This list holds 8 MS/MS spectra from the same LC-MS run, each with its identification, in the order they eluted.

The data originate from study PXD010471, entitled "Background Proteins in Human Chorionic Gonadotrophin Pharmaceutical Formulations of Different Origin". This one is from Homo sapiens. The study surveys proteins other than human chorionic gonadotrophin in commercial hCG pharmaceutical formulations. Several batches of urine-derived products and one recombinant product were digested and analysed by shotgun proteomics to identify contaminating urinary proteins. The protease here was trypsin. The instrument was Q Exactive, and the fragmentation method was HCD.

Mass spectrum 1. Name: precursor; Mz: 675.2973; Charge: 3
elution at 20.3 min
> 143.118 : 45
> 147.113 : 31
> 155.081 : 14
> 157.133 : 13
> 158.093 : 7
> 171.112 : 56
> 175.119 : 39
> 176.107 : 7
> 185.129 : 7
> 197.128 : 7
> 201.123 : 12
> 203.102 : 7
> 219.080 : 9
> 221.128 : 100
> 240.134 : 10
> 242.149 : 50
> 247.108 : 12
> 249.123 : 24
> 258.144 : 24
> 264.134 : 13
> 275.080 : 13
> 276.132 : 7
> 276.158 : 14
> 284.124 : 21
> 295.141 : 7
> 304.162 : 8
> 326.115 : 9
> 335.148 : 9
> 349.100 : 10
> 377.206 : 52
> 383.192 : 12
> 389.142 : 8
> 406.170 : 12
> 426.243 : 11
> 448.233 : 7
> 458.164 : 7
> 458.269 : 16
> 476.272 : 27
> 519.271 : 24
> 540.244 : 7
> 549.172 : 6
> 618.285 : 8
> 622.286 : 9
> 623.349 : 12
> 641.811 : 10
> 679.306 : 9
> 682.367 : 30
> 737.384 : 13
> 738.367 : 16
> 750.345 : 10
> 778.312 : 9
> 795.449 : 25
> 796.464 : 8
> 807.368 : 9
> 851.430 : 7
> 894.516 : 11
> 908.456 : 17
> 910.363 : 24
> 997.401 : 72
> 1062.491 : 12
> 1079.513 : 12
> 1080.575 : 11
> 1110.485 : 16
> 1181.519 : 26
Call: TFQYGGC[+57.0215]MGNGNNFVTEK (0.99)
Neutral mass: 2022.870 Da
Ions assigned:
147.113: y_1
221.128: a_2
249.123: b_2
258.144: y_2-H2O
275.080: internal-GGC[+57.0215]
276.158: y_2
349.100: internal-GC[+57.0215]M
377.206: y_3
406.170: internal-QYGG
458.269: y_4-H2O
476.272: y_4
540.244: b_4
623.349: y_5
737.384: y_6
851.430: y_7
908.456: y_8
1062.491: y_10-NH3
1079.513: y_10

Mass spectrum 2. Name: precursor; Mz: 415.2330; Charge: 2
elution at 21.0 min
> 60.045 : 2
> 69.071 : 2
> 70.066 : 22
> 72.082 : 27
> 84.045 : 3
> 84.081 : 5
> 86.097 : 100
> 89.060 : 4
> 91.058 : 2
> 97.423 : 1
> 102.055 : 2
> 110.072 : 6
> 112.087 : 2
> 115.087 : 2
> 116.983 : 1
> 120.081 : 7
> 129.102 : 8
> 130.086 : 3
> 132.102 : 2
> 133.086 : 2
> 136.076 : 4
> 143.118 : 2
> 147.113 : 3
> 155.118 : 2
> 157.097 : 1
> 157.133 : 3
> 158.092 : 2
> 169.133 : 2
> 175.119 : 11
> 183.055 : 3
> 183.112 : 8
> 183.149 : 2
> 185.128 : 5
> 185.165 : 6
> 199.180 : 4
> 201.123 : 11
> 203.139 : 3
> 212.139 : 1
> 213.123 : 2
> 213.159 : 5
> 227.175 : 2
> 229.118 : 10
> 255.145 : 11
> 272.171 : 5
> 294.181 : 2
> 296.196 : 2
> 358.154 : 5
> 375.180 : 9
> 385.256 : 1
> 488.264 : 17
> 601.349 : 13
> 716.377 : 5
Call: LDIICPR (0.99)
Neutral mass: 828.451 Da
Ions assigned:
70.066: imm P
86.097: imm L/I
112.087: imm R-NH3
158.092: y_1-NH3
175.119: y_1
199.180: internal-II-CO
201.123: a_2
227.175: internal-II
229.118: b_2
255.145: y_2-NH3
272.171: y_2
358.154: y_3-NH3
375.180: y_3
488.264: y_4
601.349: y_5
716.377: y_6

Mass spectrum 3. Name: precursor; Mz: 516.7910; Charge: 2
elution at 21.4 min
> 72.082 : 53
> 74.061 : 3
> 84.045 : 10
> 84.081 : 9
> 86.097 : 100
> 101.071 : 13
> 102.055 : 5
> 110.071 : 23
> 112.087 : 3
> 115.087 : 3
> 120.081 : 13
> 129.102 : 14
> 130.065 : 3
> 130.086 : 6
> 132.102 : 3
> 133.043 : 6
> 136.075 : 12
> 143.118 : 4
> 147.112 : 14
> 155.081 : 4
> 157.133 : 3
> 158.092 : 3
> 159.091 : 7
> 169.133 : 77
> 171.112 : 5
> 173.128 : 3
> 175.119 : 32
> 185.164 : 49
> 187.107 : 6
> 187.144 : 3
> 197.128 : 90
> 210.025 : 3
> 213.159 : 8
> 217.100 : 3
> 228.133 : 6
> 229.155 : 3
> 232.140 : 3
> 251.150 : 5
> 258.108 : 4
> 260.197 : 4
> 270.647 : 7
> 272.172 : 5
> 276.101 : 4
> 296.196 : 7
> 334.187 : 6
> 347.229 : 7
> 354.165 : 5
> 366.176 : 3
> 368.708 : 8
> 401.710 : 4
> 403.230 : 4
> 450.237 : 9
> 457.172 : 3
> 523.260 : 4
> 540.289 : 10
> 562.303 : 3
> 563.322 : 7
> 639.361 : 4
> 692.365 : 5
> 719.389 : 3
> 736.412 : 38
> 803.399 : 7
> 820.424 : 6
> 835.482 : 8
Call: LVQELCSLK (0.98)
Neutral mass: 1031.567 Da
Ions assigned:
72.082: imm V
84.045: imm E-H2O
84.081: imm K-NH3
86.097: imm L/I
101.071: imm Q
102.055: imm E
129.102: y_1-H2O
130.086: y_1-NH3
147.112: y_1
185.164: a_2
213.159: b_2
260.197: y_2
347.229: y_3
401.710: y_7-H2O++
450.237: y_4
563.322: y_5
692.365: y_6
803.399: y_7-NH3
820.424: y_7

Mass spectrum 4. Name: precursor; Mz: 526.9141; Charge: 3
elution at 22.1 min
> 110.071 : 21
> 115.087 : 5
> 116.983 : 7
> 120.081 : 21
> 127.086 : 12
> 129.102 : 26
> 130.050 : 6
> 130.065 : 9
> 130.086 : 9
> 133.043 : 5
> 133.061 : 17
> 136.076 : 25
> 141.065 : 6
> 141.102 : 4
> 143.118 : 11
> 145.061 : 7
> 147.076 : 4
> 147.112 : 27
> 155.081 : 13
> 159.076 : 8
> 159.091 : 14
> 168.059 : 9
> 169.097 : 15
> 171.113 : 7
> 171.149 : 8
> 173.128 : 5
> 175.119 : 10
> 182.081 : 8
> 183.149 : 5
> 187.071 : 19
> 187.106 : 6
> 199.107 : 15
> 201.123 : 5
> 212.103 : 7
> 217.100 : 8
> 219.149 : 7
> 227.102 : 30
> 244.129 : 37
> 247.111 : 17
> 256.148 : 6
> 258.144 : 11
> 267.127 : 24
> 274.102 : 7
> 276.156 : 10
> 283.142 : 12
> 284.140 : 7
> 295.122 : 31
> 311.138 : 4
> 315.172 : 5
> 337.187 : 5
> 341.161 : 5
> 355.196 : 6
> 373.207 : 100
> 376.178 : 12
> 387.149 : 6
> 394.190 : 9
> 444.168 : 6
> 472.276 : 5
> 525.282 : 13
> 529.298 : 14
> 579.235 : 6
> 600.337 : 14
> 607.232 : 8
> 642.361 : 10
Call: PWC[+57.0215]YVSGEAGVPEK (0.99)
Neutral mass: 1577.720 Da
Ions assigned:
129.102: y_1-H2O
130.086: y_1-NH3
133.043: imm C(cam)
136.076: imm Y
147.112: y_1
159.091: imm W
187.106: y_3++
244.129: internal-VSG
258.144: y_2-H2O
274.102: internal-SGE
276.156: y_2
284.140: b_2
355.196: y_3-H2O
373.207: y_3
444.168: b_3
472.276: y_4
529.298: y_5
579.235: a_4
600.337: y_6
607.232: b_4

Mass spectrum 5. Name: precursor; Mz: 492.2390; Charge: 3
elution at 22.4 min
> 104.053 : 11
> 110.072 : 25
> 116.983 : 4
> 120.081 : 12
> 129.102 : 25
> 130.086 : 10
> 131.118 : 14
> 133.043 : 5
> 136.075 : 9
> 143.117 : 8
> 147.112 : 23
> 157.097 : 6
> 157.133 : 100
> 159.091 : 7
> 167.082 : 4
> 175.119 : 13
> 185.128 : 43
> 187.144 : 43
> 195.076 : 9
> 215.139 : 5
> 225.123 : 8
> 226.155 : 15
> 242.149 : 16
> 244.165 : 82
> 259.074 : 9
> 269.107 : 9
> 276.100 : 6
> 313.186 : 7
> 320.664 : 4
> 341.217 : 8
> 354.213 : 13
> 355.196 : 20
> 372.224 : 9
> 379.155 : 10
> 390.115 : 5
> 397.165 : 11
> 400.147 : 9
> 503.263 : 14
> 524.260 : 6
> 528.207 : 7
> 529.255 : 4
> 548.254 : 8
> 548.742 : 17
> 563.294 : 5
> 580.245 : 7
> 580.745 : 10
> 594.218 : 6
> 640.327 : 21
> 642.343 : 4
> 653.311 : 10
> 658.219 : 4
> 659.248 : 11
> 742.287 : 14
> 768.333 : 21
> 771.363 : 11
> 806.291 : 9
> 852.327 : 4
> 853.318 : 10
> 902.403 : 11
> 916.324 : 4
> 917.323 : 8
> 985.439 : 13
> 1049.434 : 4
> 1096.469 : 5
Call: IAIQM[+15.9949]MMHMQPK (0.95)
Neutral mass: 1473.695 Da
Ions assigned:
104.053: imm M
110.072: imm H
129.102: y_1-H2O
130.086: y_1-NH3
147.112: y_1
157.133: a_2
185.128: b_2
226.155: y_2-H2O
242.149: internal-IQ
244.165: y_2
269.107: internal-MH
276.100: internal-QM[+15.9949]
313.186: internal-AIQ
320.664: y_5++
354.213: y_3-H2O
355.196: y_3-NH3
372.224: y_3
397.165: internal-HMQ
400.147: internal-MMH
503.263: y_4
528.207: internal-MHMQ
580.745: y_9-NH3++
640.327: y_5
771.363: y_6
902.403: y_7
985.439: y_8-CH4SO
1049.434: y_8

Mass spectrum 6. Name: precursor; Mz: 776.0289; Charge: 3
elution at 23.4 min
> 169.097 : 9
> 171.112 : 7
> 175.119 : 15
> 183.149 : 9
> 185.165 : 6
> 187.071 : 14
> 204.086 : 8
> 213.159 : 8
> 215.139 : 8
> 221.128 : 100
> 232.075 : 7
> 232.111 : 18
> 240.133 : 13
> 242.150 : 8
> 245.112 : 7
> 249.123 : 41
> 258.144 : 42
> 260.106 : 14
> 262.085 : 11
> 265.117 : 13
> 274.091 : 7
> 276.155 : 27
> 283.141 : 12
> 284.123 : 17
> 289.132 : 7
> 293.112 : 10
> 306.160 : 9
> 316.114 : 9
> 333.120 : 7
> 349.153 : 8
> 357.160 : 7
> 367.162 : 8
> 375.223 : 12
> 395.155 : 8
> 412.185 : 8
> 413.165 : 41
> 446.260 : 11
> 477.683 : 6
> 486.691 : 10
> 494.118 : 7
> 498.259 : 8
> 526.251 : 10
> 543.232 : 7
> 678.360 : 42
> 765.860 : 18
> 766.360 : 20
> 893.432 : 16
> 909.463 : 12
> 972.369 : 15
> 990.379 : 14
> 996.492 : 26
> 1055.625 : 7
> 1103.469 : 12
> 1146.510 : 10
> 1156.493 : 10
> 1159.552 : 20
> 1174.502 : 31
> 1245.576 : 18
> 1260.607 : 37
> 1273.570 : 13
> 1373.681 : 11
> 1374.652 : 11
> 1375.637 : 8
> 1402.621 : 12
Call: TFYEPGEEITYSCKPGYVSR (0.99)
Neutral mass: 2325.065 Da
Ions assigned:
175.119: y_1
221.128: a_2
249.123: b_2
284.123: internal-EPG
316.114: internal-GEE
412.185: b_3
413.165: internal-EPGE
526.251: internal-PGEEI
678.360: y_6
893.432: y_16++
909.463: y_8
996.492: y_9
1159.552: y_10
1260.607: y_11
1373.681: y_12

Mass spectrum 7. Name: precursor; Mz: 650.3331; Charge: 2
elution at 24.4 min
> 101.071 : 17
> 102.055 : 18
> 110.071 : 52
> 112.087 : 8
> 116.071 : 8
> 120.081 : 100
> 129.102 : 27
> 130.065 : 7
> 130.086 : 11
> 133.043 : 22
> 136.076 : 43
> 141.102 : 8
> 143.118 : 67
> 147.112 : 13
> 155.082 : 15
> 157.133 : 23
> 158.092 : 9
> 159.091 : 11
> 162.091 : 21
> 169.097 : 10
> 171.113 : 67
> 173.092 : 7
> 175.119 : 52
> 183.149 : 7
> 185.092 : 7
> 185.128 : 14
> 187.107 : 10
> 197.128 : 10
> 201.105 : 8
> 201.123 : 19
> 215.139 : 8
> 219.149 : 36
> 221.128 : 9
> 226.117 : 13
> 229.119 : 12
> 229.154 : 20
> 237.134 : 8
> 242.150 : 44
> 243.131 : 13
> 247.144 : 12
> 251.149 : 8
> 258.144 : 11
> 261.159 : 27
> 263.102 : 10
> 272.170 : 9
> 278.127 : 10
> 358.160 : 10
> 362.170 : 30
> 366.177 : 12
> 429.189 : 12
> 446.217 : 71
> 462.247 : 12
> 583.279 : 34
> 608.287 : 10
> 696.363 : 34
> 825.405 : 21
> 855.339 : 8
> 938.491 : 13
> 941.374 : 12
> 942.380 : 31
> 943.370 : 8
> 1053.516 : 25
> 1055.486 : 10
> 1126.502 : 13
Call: VFDLELHPACR (0.99)
Neutral mass: 1298.652 Da
Ions assigned:
102.055: imm E
110.071: imm H
112.087: imm R-NH3
120.081: imm F
158.092: y_1-NH3
175.119: y_1
219.149: a_2
247.144: b_2
278.127: y_2
358.160: internal-DLE
362.170: b_3
429.189: y_4-NH3
446.217: y_4
583.279: y_5
696.363: y_6
825.405: y_7
938.491: y_8
1053.516: y_9

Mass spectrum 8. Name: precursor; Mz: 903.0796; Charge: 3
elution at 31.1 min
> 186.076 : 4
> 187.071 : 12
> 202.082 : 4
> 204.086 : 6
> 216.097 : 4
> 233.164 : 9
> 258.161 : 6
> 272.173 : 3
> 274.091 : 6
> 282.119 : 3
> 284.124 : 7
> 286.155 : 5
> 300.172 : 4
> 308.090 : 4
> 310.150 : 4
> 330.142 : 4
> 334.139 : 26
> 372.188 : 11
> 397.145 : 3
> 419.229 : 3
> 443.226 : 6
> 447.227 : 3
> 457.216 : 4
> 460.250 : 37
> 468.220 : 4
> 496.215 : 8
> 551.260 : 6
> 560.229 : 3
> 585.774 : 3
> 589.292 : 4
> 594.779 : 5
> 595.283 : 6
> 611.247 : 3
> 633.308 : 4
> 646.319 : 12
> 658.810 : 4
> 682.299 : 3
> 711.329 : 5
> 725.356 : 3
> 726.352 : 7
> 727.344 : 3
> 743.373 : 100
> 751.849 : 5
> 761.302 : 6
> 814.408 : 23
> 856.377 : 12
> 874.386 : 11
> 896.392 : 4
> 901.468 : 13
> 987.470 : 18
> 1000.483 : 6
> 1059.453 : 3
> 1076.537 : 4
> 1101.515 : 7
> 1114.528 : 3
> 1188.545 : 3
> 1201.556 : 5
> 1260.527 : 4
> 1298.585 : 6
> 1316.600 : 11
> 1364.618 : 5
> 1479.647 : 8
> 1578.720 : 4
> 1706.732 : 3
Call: GEFIWVDGSHVDYSNWAPGEPTSR via the M+1 peak (0.99)
Neutral mass: 2706.217 Da (M+1 peak)
Ions assigned:
187.071: b_2
202.082: internal-SN
258.161: internal-WV-CO
272.173: internal-IW-CO
282.119: internal-GSH
284.124: internal-PGE
286.155: internal-WV
300.172: internal-IW
334.139: b_3
372.188: y_7++
397.145: internal-DGSH
419.229: a_4
443.226: y_4-NH3
447.227: b_4
460.250: y_4
589.292: y_5
633.308: b_5
646.319: y_6
725.356: y_7-H2O
743.373: y_7
814.408: y_8
1000.483: y_9
1114.528: y_10
1201.556: y_11
1316.600: y_23-NH3++
1364.618: y_12
1479.647: y_13
1578.720: y_14
1706.732: b_15